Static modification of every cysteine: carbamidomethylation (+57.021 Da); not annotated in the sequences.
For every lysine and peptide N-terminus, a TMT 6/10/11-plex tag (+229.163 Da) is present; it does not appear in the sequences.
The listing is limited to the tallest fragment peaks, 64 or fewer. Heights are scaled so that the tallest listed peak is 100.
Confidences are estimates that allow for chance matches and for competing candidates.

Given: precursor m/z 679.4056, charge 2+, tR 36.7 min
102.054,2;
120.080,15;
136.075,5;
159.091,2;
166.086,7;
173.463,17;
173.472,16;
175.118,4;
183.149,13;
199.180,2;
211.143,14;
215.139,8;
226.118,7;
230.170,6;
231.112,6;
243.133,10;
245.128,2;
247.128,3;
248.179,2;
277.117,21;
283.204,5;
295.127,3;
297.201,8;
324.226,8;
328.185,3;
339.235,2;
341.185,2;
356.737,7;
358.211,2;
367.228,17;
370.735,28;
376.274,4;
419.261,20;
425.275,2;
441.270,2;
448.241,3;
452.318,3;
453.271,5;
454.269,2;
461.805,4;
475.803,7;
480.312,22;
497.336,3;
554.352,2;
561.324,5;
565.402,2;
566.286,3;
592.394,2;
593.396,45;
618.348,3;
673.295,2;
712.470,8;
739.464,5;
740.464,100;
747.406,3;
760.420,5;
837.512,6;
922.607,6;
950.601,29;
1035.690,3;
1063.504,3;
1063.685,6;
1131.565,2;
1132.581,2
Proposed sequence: HLLFPLLEF
Match confidence: firm
Other contenders: none in contention
PTMs: only the fixed ones
Molecular formula: C66[13C]4H105N12[15N]O14
Calculated monoisotopic mass: 1356.8008 Da
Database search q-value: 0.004
Measured neutral mass: 1356.797 Da
Peptide ends: one end was not made by the enzyme
Residues the ladder does not order: none
Marked peaks: 102.054 (Imm-E), 120.080 (Imm-F), 166.086 (y1), 183.149 (int. PL-CO), 211.143 (int. PL), 215.139 (int. LE-CO), 230.170 (tag ion), 243.133 (int. LE), 245.128 (int. FP), 277.117 (y2-H2O), 295.127 (y2), 324.226 (int. PLL), 339.235 (a1), 358.211 (int. LFP), 367.228 (b1), 370.735 (b4^2+), 419.261 (b5^2+), 452.318 (a2), 453.271 (int. PLLE), 475.803 (b6^2+), 480.312 (b2), 565.402 (a3), 593.396 (b3), 618.348 (y5), 712.470 (a4), 740.464 (b4), 747.406 (y6-H2O), 837.512 (b5), 922.607 (a6), 950.601 (b6), 1035.690 (a7), 1063.685 (b7)

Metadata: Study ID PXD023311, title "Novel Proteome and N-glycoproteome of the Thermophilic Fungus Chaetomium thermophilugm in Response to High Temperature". Organism: Thermochaetoides thermophila. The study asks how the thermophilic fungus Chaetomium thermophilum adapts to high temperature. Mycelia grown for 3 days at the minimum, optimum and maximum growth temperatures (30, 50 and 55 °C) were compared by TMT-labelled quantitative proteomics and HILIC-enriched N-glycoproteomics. Sample details: strain: CGMCC 3.17990; material: mycelium; medium: CCM medium; time: 3 days growth; temperature: 30, 50 and 55 °C mixed in one TMT set; fraction: 4. Proteolysis was carried out with trypsin. MS instrument: Q Exactive Plus | fragmentation: HCD.